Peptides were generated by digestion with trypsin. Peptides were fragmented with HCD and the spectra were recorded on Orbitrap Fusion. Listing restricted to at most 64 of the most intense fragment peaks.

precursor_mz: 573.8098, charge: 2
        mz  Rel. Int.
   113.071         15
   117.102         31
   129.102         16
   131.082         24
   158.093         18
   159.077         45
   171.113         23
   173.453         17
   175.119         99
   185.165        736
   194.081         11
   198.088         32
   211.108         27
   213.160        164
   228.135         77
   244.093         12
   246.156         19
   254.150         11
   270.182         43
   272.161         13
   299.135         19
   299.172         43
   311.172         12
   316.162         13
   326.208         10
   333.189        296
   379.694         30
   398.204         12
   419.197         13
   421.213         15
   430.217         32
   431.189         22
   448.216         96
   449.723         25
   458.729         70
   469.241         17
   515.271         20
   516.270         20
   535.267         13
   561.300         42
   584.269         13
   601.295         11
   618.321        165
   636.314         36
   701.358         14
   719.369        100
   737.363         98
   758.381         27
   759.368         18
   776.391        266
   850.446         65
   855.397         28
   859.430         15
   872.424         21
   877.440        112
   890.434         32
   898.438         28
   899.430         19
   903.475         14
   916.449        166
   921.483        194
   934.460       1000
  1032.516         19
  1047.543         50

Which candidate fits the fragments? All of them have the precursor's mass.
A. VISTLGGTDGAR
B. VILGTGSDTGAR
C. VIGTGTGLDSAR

Candidate C. Tally of matched b and y ions: 5 for A, 5 for B and 13 for C.

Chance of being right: 99%
Annotation: 131.082 [int. GT-28], 158.093 [y1-17], 159.077 [int. GT], 171.113 [int. IG], 175.119 [y1], 185.165 [a2], 213.160 [b2], 246.156 [y2], 254.150 [int. IGT-18], 270.182 [b3], 272.161 [int. IGT], 316.162 [y3-17], 333.189 [y3], 379.694 [y8-18^2], 430.217 [y9-18^2], 431.189 [y4-17], 448.216 [y4], 458.729 [y10-18^2], 515.271 [y11-18^2], 561.300 [y5], 601.295 [y6-17], 618.321 [y6], 701.358 [y7-18], 719.369 [y7], 758.381 [y8-18], 759.368 [y8-17], 776.391 [y8], 859.430 [y9-18], 877.440 [y9], 916.449 [y10-18], 934.460 [y10], 1047.543 [y11]